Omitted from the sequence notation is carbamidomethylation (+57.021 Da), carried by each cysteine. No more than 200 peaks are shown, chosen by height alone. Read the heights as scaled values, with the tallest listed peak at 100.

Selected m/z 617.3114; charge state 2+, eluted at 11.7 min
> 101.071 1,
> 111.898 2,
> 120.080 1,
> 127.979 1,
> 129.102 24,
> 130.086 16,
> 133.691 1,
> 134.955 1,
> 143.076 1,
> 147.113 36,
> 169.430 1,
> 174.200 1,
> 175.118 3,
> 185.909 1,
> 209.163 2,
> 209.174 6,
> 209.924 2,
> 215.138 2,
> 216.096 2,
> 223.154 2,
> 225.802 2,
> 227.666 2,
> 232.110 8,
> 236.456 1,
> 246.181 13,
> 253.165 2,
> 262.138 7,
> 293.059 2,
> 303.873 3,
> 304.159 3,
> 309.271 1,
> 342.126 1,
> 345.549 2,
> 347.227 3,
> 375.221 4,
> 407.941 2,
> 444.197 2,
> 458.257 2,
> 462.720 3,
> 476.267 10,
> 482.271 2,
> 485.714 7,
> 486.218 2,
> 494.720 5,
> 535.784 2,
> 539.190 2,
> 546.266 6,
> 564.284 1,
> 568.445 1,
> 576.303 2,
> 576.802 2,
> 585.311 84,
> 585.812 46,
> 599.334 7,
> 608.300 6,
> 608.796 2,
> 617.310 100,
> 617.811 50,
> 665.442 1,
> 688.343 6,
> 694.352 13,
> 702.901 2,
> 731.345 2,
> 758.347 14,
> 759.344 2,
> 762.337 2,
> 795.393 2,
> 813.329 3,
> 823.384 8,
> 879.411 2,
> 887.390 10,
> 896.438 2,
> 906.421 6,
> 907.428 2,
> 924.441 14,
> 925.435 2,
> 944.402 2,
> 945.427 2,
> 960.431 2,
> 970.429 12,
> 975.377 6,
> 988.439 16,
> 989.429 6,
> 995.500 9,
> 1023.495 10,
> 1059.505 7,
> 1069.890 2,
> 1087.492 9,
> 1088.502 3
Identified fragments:
y1-18 129.102
y1-17 130.086
y1 147.113
y2 246.181
b2-17 253.165
int(EPD) 342.126
y3 347.227
b7^2 444.197
y4-18 458.257
y4 476.267
b4-64 482.271
b8-18^2 485.714
b8-18^2 M+1 486.218
b8^2 494.720
b4 546.266
prec-64^2 585.311
prec-64^2 M+1 585.812
prec-18^2 608.300
prec-18^2 M+1 608.796
prec^2 617.310
prec^2 M+1 617.811
y6 688.343
b6 758.347
b6 M+1 759.344
b7-64 823.384
b7 887.390
b8-64 924.441
b8-18 970.429
b8 988.439
a9 1059.505
b9 1087.492
b9 M+1 1088.502
Interpretation: IRM(ox)EPDETVK
Confidence: high, 99%
Other possibilities: n/a
Chemical formula: C51H88N14O19S; Precursor mass error: +0.9 ppm; Bond coverage: 5 of 9; Protein match: UV excision repair protein RAD23 homolog A (RAD23A, P54725); Position in protein: 17-26; Measured neutral mass: 1232.608 Da; Stretches of unproven order: I1-E4, P5-D6

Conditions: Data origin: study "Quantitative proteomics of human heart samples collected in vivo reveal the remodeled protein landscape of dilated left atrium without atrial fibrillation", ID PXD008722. The sample comes from Homo sapiens. Conditions of this sample: material: right atrium biopsy; clinical group: mitral valve regurgitation; fraction: 5. Digest: trypsin. Instrument and fragmentation method: Q Exactive, HCD.